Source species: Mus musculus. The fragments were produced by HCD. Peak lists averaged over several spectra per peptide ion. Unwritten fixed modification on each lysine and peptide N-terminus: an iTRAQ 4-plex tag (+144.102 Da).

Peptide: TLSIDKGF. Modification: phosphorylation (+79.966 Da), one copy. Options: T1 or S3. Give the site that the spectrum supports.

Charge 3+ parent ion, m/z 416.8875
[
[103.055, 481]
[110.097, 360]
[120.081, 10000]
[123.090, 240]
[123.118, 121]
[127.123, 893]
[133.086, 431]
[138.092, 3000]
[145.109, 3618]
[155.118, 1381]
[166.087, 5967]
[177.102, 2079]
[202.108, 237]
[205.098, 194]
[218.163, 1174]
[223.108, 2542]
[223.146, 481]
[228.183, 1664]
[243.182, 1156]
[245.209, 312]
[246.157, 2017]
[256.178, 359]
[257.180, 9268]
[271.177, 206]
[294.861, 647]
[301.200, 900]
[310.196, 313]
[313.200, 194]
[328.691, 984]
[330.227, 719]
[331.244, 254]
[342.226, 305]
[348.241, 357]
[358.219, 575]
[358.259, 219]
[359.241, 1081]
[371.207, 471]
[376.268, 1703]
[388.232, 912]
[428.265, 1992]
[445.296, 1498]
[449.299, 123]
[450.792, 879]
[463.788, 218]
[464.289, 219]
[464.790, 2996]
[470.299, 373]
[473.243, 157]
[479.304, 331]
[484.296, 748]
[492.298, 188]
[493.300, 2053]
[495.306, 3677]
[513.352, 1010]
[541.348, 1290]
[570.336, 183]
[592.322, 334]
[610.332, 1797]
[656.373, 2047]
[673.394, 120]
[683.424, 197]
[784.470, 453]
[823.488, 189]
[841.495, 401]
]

It is S3, and not T1, that fits b1 at 246.157 and b2 at 359.241. S3 bears the modification, and the peptide is TLS[+79.9663]IDKGF.

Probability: 99%
Ions assigned: [(166.087, "y1"), (223.108, "y2"), (495.306, "y3"), (610.332, "y4"), (246.157, "b1"), (359.241, "b2"), (205.098, "y2-H2O"), (592.322, "y4-H2O"), (428.265, "b3-H3PO4"), (541.348, "b4-H3PO4"), (656.373, "b5-H3PO4"), (464.790, "b6-H3PO4 2+"), (493.300, "b7-H3PO4 2+"), (218.163, "a1"), (331.244, "a2"), (330.227, "int KG"), (388.232, "int DK"), (120.081, "imm. F"), (145.109, "tag ion")]